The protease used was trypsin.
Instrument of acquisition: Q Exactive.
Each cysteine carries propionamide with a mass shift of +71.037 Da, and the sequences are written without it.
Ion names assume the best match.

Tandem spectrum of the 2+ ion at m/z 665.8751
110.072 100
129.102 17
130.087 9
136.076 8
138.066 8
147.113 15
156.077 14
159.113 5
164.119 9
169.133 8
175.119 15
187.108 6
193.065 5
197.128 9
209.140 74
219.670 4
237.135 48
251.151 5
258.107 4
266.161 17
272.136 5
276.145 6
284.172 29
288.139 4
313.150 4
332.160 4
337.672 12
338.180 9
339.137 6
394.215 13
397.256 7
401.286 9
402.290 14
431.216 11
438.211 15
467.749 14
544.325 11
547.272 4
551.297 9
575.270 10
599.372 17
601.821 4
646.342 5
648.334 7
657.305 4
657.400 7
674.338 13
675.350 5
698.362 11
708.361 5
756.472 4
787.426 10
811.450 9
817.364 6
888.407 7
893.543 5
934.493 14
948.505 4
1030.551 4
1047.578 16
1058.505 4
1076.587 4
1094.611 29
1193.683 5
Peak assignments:
147.113 y1 +K
284.172 y2 +H
397.256 y3 +L
544.325 y4 +F
756.472 y6 +VI
893.543 y7 +H
1094.611 y9 +SN
1193.683 y10 +V
237.135 b2 +HV
438.211 b4 +SN
575.270 b5 +H
288.139 b5^2
674.338 b6 +V
337.672 b6^2
787.426 b7 +I
394.215 b7^2
934.493 b8 +F
467.749 b8^2
1047.578 b9 +L
129.102 y1-H2O
130.087 y1-NH3
266.161 y2-H2O
657.305 b6-NH3
1030.551 b9-NH3
209.140 a2
547.272 a5
646.342 a6
159.113 int(VS-CO)
187.108 int(VS)
251.151 int(LH)
110.072 imm. H
What it could be: {"HVSNHVIFLHK": 0.99}
Elemental formula: C62H95N19O14
Precursor mass error: +3.8 ppm
Share of listed intensity explained: 68%
Backbone bonds with an ion: 9 of 10
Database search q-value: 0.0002
Neutral mass: 1329.736 Da
Residues whose order the peaks leave open: S3-N4